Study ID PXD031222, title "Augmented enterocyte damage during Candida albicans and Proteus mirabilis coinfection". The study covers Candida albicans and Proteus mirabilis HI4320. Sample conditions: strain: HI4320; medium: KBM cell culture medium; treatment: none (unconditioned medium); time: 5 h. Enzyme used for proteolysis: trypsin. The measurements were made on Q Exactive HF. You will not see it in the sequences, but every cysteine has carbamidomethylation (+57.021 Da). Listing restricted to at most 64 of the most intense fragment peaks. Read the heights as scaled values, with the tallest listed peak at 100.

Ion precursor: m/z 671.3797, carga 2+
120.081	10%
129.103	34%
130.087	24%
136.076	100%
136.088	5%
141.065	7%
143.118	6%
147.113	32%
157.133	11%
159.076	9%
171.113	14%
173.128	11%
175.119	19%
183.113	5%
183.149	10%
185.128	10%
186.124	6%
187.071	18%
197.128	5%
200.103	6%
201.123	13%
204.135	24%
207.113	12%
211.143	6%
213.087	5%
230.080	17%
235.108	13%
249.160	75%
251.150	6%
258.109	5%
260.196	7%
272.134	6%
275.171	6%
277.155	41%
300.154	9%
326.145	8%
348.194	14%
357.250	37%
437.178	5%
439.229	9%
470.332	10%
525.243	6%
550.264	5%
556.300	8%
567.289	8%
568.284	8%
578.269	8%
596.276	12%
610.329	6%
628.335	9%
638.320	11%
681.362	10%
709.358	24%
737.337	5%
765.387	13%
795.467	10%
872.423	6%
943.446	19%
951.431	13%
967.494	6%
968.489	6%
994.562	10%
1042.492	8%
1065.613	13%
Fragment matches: 147.113 [y1]; 260.196 [y2]; 357.250 [y3]; 470.332 [y4]; 795.467 [y7]; 994.562 [y9]; 1065.613 [y10]; 277.155 [b2]; 348.194 [b3]; 872.423 [b8]; 129.103 [y1-H2O]; 130.087 [y1-NH3]; 967.494 [b9-H2O]; 968.489 [b9-NH3]; 249.160 [a2]; 183.149 [internal LP-CO]; 200.103 [internal AQ]; 207.113 [internal YA-CO]; 211.143 [internal LP]; 235.108 [internal YA]; 251.150 [internal HL]; 326.145 [internal STH]; 439.229 [internal STHL]; 136.076 [imm(Y)]
Ranking: {"IYAAQSTHLPLK": "99%"}
Monoisotopic mass: 1340.7452 Da
Cleavages seen: 7 of 11
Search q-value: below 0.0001
Source protein: Protein translocase subunit SecY (secY, B4F1K4)
Location: 257-268
Precursor neutral mass: 1340.745 Da